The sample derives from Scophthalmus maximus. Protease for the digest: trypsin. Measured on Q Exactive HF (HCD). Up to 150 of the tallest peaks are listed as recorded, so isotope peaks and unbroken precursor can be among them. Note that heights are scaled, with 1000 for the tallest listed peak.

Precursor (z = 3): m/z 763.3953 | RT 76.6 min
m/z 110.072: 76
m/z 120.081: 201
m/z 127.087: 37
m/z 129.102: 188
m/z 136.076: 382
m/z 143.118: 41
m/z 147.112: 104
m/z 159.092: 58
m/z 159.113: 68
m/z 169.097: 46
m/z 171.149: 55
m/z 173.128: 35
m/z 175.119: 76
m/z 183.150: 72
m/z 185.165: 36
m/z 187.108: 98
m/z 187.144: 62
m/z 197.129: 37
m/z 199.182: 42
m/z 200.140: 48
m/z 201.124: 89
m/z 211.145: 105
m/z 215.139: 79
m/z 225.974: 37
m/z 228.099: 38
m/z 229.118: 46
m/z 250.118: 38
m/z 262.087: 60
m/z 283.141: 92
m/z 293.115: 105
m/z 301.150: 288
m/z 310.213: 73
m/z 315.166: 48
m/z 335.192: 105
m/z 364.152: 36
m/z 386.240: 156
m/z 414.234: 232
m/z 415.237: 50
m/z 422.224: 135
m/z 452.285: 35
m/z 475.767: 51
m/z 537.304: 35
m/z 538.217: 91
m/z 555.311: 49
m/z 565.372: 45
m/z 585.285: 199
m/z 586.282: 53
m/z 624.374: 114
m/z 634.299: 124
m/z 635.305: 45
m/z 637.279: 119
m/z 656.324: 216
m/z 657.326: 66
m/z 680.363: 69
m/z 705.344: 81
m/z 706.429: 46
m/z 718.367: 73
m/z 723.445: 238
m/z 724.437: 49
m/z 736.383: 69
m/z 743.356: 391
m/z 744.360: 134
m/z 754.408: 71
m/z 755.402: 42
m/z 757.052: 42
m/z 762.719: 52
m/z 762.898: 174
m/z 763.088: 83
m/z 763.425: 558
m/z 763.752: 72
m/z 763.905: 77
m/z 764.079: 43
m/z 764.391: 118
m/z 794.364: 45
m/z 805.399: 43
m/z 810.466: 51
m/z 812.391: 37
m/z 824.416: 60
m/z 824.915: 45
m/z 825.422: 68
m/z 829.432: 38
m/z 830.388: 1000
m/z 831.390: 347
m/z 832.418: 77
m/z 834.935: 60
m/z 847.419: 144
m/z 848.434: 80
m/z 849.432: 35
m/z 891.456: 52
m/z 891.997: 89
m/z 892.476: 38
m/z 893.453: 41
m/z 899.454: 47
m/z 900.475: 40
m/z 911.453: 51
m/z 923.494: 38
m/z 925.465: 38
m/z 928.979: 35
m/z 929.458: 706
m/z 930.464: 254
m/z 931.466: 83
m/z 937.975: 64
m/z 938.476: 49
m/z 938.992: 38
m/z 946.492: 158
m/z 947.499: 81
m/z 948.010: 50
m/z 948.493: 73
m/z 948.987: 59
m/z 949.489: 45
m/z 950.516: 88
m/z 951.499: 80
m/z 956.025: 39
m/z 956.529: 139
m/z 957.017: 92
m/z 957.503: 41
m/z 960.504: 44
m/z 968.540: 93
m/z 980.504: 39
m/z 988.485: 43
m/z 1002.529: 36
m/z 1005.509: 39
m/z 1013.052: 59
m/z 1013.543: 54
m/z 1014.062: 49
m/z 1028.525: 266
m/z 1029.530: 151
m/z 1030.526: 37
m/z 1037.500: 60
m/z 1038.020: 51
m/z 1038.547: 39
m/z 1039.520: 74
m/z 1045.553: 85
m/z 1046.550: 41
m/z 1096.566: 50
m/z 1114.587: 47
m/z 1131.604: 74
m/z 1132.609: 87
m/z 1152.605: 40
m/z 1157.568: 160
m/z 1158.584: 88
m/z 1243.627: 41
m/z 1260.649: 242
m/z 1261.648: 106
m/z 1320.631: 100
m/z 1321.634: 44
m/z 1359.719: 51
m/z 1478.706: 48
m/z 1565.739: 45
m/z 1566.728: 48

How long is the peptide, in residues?
Number of residues: 22.

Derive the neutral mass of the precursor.
Neutral mass = 3 × (m/z − 1.00728) = 2287.164 Da.

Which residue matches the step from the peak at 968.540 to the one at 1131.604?
The gap comes to 163.064. The residue that fits is tyrosine (Y), residue mass 163.063.

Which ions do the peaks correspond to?
y1-H2O 129.102, imm Y 136.076, y1 147.112, y3-H2O^2+ 159.092, a2 159.113, b2-H2O 169.097, LP-CO internal 183.150, b2 187.108, EV-CO internal 201.124, LP internal 211.145, EV internal 229.118, b3-H2O 283.141, YE internal 293.115, b3 301.150, PLV internal 310.213, SNL internal 315.166, y3 335.192, AYE internal 364.152, a4 386.240, b4 414.234, b4 M+1 415.237, y4 422.224, PLVSSA internal 555.311, y5 585.285, b6 624.374, y6 656.324, y6 M+1 657.326, b7 723.445, y7 743.356, y7 M+1 744.360, b8 810.466, y8 830.388, y8 M+1 831.390, y9-H2O 911.453, y9 929.458, y9 M+1 930.464, y9 M+2 931.466, y18^2+ 937.975, y18^2+ M+1 938.476, b10 968.540, y10 1028.525, y10 M+1 1029.530, y10 M+2 1030.526, b11-NH3 1114.587, b11 1131.604, b11 M+1 1132.609, y11 1157.568, b12-NH3 1243.627, b12 1260.649, b12 M+1 1261.648, y12 1320.631, y12 M+1 1321.634, b13 1359.719, y14 1478.706, y15 1565.739

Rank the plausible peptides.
{"VSNLPLVSSAYEVVSSAYSSTK": "confident, 99%"}

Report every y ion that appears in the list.
y1, y3, y4, y5, y6, y7, y8, y9, y10, y11, y12, y14, y15 and y18.